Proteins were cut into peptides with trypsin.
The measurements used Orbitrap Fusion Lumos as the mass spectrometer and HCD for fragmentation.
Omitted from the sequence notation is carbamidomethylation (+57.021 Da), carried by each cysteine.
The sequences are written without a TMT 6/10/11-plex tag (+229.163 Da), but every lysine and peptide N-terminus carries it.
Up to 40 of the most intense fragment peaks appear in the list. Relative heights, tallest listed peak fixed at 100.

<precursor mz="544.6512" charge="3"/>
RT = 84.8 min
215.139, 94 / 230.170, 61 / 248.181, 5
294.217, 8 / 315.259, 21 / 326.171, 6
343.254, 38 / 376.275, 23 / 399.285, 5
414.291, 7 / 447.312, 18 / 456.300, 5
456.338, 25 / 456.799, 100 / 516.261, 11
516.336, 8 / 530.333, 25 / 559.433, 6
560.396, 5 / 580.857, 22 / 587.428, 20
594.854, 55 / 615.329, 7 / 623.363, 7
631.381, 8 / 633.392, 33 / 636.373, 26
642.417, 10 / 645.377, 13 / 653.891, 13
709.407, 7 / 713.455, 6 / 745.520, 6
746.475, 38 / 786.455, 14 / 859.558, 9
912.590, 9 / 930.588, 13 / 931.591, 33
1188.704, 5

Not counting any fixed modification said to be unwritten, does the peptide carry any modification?
The answer is no.

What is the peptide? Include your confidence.
KPLDFETQPV, 99%

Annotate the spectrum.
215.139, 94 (y2) / 230.170, 61 (tag ion) / 248.181, 5 (?)
294.217, 8 (b1²⁺) / 315.259, 21 (?) / 326.171, 6 (y3-NH3)
343.254, 38 (?) / 376.275, 23 (?) / 399.285, 5 (b3²⁺)
414.291, 7 (?) / 447.312, 18 (?) / 456.300, 5 (?)
456.338, 25 (?) / 456.799, 100 (b4²⁺) / 516.261, 11 (?)
516.336, 8 (?) / 530.333, 25 (b5²⁺) / 559.433, 6 (a1)
560.396, 5 (?) / 580.857, 22 (?) / 587.428, 20 (b1)
594.854, 55 (b6²⁺) / 615.329, 7 (?) / 623.363, 7 (?)
631.381, 8 (?) / 633.392, 33 (?) / 636.373, 26 (b7-H2O²⁺)
642.417, 10 (?) / 645.377, 13 (b7²⁺) / 653.891, 13 (?)
709.407, 7 (b8²⁺) / 713.455, 6 (?) / 745.520, 6 (?)
746.475, 38 (?) / 786.455, 14 (?) / 859.558, 9 (?)
912.590, 9 (b4) / 930.588, 13 (?) / 931.591, 33 (?)
1188.704, 5 (b6)

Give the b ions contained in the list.
b1, b3, b4, b5, b6, b7 and b8.